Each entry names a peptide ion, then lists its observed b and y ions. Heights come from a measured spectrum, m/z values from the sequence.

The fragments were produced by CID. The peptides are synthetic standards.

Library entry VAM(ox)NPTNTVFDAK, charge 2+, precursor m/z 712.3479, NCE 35
BEGIN PEAKS
• 218.150 / 60 (y2)
• 318.148 / 70 (b3)
• 333.177 / 130 (y3)
• 432.191 / 160 (b4)
• 448.230 / 40 (y8^2)
• 480.245 / 320 (y4)
• 496.756 / 20 (y9^2)
• 529.244 / 20 (b5)
• 553.777 / 30 (y10^2)
• 579.314 / 110 (y5)
• 627.295 / 850 (y11^2)
• 630.292 / 100 (b6)
• 662.814 / 220 (y12^2)
• 680.361 / 780 (y6)
• 744.334 / 60 (b7)
• 794.404 / 120 (y7)
• 845.382 / 80 (b8)
• 895.452 / 100 (y8)
• 944.451 / 80 (b9)
• 992.505 / 1000 (y9)
• 1091.519 / 70 (b10)
• 1106.548 / 530 (y10)
• 1206.546 / 110 (b11)
• 1253.583 / 30 (y11)
• 1277.583 / 180 (b12)
END PEAKS

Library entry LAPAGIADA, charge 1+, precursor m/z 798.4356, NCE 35
BEGIN PEAKS
• 410.240 / 60 (b5)
• 446.225 / 20 (y5)
• 523.324 / 220 (b6)
• 594.361 / 160 (b7)
• 614.314 / 1000 (y7)
• 709.388 / 150 (b8)
END PEAKS

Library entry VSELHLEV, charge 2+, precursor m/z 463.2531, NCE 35
BEGIN PEAKS
• 187.108 / 230 (b2)
• 247.129 / 50 (y2)
• 316.150 / 40 (b3)
• 340.192 / 20 (b6^2)
• 360.213 / 80 (y3)
• 370.203 / 40 (y6^2)
• 404.714 / 1000 (b7^2)
• 413.719 / 210 (y7^2)
• 429.234 / 40 (b4)
• 497.272 / 110 (y4)
• 566.293 / 90 (b5)
• 610.356 / 200 (y5)
• 679.377 / 100 (b6)
• 739.398 / 650 (y6)
• 808.420 / 810 (b7)
• 826.430 / 450 (y7)
END PEAKS

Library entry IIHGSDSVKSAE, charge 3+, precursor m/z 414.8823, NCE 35
BEGIN PEAKS
• 148.060 / 565 (y1)
• 267.150 / 130 (y5^2)
• 306.130 / 87 (y3)
• 310.666 / 174 (y6^2)
• 312.161 / 391 (b6^2)
• 355.677 / 174 (b7^2)
• 364.234 / 130 (b3)
• 368.180 / 87 (y7^2)
• 405.211 / 565 (b8^2)
• 434.225 / 913 (y4)
• 508.288 / 174 (b5)
• 512.775 / 87 (b10^2)
• 533.293 / 478 (y5)
• 548.293 / 1000 (b11^2)
• 565.278 / 261 (y11^2)
• 620.325 / 130 (y6)
• 623.315 / 174 (b6)
• 710.347 / 304 (b7)
• 809.415 / 87 (b8)
END PEAKS